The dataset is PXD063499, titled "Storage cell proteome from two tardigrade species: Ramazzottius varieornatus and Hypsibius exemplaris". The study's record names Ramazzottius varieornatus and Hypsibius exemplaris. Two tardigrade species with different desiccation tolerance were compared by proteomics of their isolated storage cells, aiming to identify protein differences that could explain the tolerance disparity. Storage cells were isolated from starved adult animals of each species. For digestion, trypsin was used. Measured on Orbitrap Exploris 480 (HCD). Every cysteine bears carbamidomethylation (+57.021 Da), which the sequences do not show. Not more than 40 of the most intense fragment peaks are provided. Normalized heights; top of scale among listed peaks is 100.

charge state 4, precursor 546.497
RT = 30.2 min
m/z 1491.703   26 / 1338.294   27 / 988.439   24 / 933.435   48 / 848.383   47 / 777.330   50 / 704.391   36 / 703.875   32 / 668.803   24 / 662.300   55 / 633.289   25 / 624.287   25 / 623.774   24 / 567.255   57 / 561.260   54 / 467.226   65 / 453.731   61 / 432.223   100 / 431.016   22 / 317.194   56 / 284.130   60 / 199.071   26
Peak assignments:
mz,ion
284.130,b5++
317.194,y3
432.223,y4
467.226,b9++
561.260,y5
567.255,b5
623.774,b12-H2O++
662.300,y6
777.330,y7
848.383,y8
933.435,b9
988.439,y10-H2O
Best candidate: AKHDDPPTAPM[Oxidation]SAADTEDAAR
Confidence in the match: highly likely, 90%
Chemical formula: C88H139N27O36S
Intensity explained: 68%
Bond coverage: 8 of 20
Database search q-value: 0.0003
Organism: Ramazzottius varieornatus
Residues the ladder does not order: A1-D5, P6-A9, P10-A13, A19-R21